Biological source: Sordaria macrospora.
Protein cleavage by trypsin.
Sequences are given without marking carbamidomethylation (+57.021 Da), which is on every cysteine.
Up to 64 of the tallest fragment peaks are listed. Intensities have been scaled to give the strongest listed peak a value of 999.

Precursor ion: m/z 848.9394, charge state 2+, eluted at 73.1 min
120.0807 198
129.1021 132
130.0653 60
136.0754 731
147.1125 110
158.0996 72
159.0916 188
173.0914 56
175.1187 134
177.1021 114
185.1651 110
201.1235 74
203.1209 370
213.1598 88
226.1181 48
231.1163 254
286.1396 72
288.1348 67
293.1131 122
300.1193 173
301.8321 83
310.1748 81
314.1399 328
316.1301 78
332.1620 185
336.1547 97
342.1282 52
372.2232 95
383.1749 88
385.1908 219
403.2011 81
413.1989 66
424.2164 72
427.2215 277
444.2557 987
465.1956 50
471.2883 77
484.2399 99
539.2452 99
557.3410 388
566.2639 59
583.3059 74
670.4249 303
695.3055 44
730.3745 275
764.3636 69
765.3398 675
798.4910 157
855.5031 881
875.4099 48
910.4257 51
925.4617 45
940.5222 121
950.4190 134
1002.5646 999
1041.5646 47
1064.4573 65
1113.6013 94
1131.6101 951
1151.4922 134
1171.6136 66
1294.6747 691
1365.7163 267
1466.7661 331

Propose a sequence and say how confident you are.
MVTAYEFGQILPTAR [99%]

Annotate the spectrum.
175.1187 y1, 444.2557 y4, 557.3410 y5, 670.4249 y6, 798.4910 y7, 855.5031 y8, 1002.5646 y9, 1131.6101 y10, 1294.6747 y11, 1365.7163 y12, 1466.7661 y13, 231.1163 b2, 332.1620 b3, 403.2011 b4, 566.2639 b5, 695.3055 b6, 1113.6013 y10-18, 385.1908 b4-18, 203.1209 a2, 173.0914 int(TA), 201.1235 int(VT), 293.1131 int(YE), 336.1547 int(TAY), 465.1956 int(TAYE), 120.0807 immonium F, 136.0754 immonium Y

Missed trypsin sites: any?
Zero.

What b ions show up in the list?
b2, b3, b4, b5 and b6.